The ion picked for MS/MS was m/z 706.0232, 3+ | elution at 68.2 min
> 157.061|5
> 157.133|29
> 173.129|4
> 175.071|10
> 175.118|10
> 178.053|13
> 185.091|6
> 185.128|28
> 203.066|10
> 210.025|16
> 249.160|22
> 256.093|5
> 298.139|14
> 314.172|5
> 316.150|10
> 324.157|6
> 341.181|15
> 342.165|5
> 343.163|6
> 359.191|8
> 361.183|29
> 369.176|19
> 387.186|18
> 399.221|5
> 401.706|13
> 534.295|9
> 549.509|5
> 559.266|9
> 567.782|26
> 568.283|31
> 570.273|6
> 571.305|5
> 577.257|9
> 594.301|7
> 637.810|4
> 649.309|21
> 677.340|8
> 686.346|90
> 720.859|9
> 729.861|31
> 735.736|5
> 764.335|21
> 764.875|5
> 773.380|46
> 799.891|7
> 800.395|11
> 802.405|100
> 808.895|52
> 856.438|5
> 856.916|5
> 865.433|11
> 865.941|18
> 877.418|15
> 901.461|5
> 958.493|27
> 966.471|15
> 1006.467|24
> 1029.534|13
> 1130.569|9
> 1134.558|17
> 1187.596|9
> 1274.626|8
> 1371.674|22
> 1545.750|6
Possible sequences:
#1 LAN(deam)SLASSPSGTAGVPKTDGER: probable, 95%
Mods: deamidation on N3
Molecular formula: C87H146N26O35
Monoisotopic mass: 2115.0444 Da
Explained intensity: 72%
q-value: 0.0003
Observed mass: 2115.048 Da
Residues the ladder does not order: L1-A2, N3-S4, P16-K17, T18-D19, G20-E21
Ions assigned:
  157.061 internal SS-H2O
  157.133 a2
  175.071 internal SS
  175.118 y1
  185.091 internal SP
  185.128 b2
  203.066 internal N(deam)S
  298.139 internal N(deam)SL-H2O
  316.150 internal N(deam)SL
  343.163 internal ASSP
  359.191 a4
  361.183 y3
  369.176 b4-H2O
  387.186 b4
  401.706 y7²⁺
  571.305 b6
  577.257 y5
  594.301 y12²⁺
  637.810 y13²⁺
  677.340 y14-H2O²⁺
  686.346 y14²⁺
  720.859 y15-H2O²⁺
  729.861 y15²⁺
  764.875 y16-NH3²⁺
  773.380 y16²⁺
  799.891 y17-H2O²⁺
  800.395 y17-NH3²⁺
  802.405 y7
  808.895 y17²⁺
  856.438 y18-H2O²⁺
  856.916 y18-NH3²⁺
  865.433 y18²⁺
  865.941 y18²⁺ iso1
  901.461 y8
  958.493 y9
  966.471 y20²⁺
  1029.534 y10
  1130.569 y11
  1187.596 y12
  1274.626 y13
  1371.674 y14
  1545.750 y16

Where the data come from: The study's record names Leishmania tarentolae and Trypanosoma cruzi cruzi. The digesting enzyme was trypsin. Mass spectrometer: Q Exactive.